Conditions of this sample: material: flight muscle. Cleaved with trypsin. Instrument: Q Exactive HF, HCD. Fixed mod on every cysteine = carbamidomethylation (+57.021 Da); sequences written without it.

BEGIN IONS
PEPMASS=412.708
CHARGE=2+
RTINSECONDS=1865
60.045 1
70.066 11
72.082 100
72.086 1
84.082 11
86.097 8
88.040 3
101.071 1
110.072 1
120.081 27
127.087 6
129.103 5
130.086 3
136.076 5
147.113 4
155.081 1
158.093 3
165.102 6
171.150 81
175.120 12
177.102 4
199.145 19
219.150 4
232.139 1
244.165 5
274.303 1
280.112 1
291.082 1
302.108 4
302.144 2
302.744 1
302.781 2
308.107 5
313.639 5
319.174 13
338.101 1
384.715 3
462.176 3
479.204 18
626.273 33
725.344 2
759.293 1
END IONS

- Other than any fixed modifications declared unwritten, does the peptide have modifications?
  No, there is none to report.

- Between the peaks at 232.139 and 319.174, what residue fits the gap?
  The interval measures 87.035 and matches serine (S), residue mass 87.032.

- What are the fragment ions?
  y1+	175.120
y2+	232.139
y3+	319.174
y4+	479.204
y5+	626.273
y5++	313.639
y6+	725.344
b2+	199.145
y1-NH3+	158.093
y3-NH3+	302.144
y4-NH3+	462.176
a2+	171.150
int FC-CO	280.112
int FC	308.107
Imm-S	60.045
Imm-V	72.082
Imm-F	120.081

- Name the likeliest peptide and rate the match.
  VVFCSGR
Posterior probability: 99%

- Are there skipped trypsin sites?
  No missed sites.

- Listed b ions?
  b2.

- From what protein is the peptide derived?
  2-oxoglutarate dehydrogenase, mitochondrial (Ogdh1, A8JNU6), residues 893 to 899.

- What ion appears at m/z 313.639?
  m/z 313.639 is due to y5++, that is, the last 5 residues (FCSGR), charge 2+.